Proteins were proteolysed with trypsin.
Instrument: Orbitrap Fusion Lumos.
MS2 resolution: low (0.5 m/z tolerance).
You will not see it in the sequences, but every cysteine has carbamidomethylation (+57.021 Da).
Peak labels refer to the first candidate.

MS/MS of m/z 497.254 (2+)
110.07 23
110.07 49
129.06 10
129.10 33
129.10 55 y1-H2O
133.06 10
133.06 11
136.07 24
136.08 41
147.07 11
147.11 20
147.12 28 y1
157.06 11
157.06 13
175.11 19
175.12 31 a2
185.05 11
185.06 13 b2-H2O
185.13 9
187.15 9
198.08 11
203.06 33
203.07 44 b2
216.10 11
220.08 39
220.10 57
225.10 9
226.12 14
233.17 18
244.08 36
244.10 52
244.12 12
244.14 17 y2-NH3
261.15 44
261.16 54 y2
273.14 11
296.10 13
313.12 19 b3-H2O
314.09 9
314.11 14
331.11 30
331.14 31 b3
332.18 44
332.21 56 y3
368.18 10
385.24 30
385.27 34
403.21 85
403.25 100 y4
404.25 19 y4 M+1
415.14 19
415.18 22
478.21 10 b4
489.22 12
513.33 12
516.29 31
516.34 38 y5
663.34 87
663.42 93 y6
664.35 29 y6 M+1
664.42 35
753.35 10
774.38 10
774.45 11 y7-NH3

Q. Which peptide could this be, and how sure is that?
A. SDQFIAANK (prob. 99%)

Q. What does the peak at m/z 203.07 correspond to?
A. m/z 203.07 corresponds to b2, i.e. the first 2 residues (SD), charge 1+.

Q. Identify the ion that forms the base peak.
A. m/z 403.25, ion y4, the last 4 residues (AANK), charge 1+.